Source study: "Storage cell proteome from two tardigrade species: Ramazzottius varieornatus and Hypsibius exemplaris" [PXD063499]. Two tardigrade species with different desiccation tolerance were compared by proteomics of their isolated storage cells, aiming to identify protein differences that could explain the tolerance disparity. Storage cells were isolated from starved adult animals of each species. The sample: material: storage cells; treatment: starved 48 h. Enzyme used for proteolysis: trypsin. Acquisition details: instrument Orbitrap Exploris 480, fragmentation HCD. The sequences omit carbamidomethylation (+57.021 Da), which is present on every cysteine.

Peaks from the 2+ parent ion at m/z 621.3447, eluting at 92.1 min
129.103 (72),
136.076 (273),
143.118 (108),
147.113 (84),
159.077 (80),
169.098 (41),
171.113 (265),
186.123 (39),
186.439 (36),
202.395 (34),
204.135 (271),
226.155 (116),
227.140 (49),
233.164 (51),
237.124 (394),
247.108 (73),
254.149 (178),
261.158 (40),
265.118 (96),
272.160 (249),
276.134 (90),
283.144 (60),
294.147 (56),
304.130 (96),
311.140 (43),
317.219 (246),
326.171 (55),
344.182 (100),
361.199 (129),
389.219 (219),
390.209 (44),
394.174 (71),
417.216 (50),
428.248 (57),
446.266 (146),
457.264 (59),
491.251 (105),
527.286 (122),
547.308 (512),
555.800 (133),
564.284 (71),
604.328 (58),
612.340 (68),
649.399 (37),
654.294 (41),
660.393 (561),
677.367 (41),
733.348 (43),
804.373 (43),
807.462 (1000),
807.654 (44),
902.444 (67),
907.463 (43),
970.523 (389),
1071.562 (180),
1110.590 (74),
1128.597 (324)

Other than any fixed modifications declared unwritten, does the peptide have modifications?
None.

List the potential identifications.
LGTYFITELGK (confidence 0.99)

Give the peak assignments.
129.103 y1-H2O, 136.076 imm. Y, 143.118 a2, 147.113 y1, 159.077 int GT, 171.113 b2, 186.123 y2-H2O, 204.135 y2, 233.164 int FI-CO, 237.124 int TY-CO, 247.108 int TY-H2O, 254.149 b3-H2O, 261.158 int FI, 265.118 int TY, 272.160 b3, 283.144 int YF-CO, 311.140 int YF, 317.219 y3, 326.171 int ITE-H2O, 344.182 int ITE, 417.216 b4-H2O, 428.248 y4-H2O, 446.266 y4, 457.264 int ITEL, 491.251 int FITE, 527.286 y9-H2O 2+, 547.308 y5, 555.800 y10-H2O 2+, 564.284 b5-H2O, 612.340 parent-H2O 2+, 660.393 y6, 677.367 b6-H2O, 807.462 y7, 907.463 b8-H2O, 970.523 y8, 1071.562 y9, 1110.590 y10-H2O, 1128.597 y10

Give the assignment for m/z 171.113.
Assignment for m/z 171.113: b2, i.e. the first 2 residues (LG), charge 1+.

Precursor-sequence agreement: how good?
The computed m/z is 621.3424; the error is therefore +3.6 ppm.